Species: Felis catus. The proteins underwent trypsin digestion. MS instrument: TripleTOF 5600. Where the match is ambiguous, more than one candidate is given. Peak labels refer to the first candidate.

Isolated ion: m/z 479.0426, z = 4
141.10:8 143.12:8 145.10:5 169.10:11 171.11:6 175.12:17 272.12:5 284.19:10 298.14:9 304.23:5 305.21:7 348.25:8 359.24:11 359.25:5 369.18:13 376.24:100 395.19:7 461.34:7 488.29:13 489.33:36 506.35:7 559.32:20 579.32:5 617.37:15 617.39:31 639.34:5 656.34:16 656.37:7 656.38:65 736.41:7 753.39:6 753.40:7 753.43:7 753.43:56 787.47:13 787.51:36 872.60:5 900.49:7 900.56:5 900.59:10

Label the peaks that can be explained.
y1	175.12
y3	359.24
y4	488.29
y5	559.32
y6	656.37
y7	753.43
y8	900.49
b1	376.24
b2	489.33
b3	617.39
b5	787.51
b6	900.59
y6-17	639.34
y7-17	736.41
a1	348.25
a2	461.34
PA internal	169.10
AEA internal	272.12
LGL internal	284.19
PAE internal	298.14
PAEA internal	369.18
PPAE internal	395.19

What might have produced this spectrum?
[iTRAQ8plex]-ALQLGLLFPPAEALR (99%)

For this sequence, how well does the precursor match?
Calculated m/z 479.0436 implies an error of -2.1 ppm.